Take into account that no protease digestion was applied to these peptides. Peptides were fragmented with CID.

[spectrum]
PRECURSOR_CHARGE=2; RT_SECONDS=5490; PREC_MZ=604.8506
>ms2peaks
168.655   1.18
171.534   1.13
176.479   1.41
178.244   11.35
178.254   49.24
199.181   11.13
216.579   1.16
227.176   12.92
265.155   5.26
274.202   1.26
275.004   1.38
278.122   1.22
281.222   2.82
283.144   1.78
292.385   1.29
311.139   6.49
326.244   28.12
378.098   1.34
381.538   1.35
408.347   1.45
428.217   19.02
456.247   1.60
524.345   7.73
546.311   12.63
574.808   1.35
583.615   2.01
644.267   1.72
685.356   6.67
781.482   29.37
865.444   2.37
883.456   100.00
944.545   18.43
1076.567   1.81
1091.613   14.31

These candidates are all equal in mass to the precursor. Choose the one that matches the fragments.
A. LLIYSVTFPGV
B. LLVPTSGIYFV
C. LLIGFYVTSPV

Candidate B. b and y ions with a match: 2 for A, 10 for B and 2 for C.

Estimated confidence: 0.99
Peak annotations:
199.181	a2
227.176	b2
265.155	y2
283.144	internal YF-CO
311.139	internal YF
326.244	b3
428.217	y3
456.247	internal PTSGI
524.345	b5
685.356	y6
781.482	b8
865.444	y8-H2O
883.456	y8
944.545	b9
1091.613	b10